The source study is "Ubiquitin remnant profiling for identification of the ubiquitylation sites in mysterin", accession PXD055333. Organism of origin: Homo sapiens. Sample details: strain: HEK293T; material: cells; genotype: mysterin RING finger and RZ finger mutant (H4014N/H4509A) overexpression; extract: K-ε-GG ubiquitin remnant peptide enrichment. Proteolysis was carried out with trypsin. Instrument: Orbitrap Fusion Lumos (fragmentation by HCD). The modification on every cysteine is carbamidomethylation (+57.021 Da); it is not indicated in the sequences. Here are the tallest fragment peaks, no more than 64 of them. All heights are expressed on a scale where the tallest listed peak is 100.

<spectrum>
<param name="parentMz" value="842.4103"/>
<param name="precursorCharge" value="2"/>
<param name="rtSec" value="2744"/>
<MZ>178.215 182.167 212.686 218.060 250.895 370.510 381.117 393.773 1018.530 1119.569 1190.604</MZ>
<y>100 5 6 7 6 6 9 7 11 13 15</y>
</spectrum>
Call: GCYLATGSK[+114.0429]DQTIR
Match probability: 0.90
Elemental formula: C69H114N22O25S | Explained intensity: 30% | From protein: Gem-associated protein 5 (GEMIN5, Q8TEQ6) | Protein positions: 239-252 | Observed mass: 1682.806 Da | Stretches of unproven order: G1-C2, G7-R14
Peaks accounted for:
218.060 b2
381.117 b3
1018.530 y8
1119.569 y9
1190.604 y10